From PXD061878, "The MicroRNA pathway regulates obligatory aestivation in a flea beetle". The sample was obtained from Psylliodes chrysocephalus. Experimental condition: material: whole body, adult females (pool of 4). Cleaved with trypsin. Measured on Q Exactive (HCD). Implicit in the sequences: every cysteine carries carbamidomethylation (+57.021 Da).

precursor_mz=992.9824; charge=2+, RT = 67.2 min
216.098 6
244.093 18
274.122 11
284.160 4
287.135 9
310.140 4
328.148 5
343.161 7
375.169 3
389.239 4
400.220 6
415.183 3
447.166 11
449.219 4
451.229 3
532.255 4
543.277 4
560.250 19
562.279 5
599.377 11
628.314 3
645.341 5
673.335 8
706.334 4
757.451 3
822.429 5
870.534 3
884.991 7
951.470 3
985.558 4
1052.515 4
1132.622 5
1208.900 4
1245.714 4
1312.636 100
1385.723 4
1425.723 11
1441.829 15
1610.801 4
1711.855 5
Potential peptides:
1) ICTGQIPYTEFINCIR | near certain, 99%
PTMs: only the fixed ones
Elemental formula: C87H137N23O26S2
Matched intensity: 62%
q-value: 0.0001
Neutral mass: 1983.950 Da
Residues whose order the peaks leave open: I1-C2, G4-Q5, P7-Y8, F11-I12, N13-R16
Peak annotations:
562.279,y(4)
822.429,y(6) +FI
951.470,y(7) +E
1052.515,y(8) +T
1312.636,y(10) +PY
1425.723,y(11) +I
1610.801,y(13) +GQ
1711.855,y(14) +T
274.122,b(2) +IC
375.169,b(3) +T
560.250,b(5) +GQ
673.335,b(6) +I
532.255,a(5)
645.341,a(6)
287.135,internal-TGQ
400.220,internal-TGQI
447.166,internal-CTGQ